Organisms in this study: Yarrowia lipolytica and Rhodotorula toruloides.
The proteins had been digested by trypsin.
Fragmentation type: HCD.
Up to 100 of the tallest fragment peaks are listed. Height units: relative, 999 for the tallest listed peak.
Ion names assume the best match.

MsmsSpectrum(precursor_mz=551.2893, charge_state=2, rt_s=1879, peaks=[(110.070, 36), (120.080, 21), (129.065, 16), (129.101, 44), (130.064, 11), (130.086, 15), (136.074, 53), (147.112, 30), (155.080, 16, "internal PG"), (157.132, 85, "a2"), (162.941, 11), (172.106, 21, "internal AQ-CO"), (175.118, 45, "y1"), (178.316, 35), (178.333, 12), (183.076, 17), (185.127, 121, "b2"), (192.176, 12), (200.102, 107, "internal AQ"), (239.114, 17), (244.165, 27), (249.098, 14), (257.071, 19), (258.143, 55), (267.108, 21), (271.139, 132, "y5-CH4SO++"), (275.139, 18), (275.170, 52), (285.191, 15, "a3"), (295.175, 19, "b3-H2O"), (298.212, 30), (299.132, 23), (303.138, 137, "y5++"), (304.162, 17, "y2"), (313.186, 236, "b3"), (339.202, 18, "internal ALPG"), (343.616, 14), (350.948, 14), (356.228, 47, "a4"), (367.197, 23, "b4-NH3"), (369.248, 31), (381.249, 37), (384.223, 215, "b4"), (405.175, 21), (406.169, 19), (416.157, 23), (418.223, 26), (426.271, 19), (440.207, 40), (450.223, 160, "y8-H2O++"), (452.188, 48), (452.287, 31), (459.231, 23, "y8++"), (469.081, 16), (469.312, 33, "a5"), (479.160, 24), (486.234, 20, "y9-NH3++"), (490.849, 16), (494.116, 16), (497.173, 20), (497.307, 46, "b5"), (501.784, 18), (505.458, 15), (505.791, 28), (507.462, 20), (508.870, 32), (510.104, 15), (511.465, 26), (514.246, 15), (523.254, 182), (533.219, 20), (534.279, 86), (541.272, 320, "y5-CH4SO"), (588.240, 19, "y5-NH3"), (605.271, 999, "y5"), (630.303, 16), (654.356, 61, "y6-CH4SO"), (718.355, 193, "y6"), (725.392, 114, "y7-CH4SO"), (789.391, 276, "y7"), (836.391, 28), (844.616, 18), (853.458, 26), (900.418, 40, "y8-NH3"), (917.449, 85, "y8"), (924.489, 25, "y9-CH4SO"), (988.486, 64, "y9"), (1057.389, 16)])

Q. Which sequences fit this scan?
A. IAQALPGM(ox)ER
Confidence: 0.99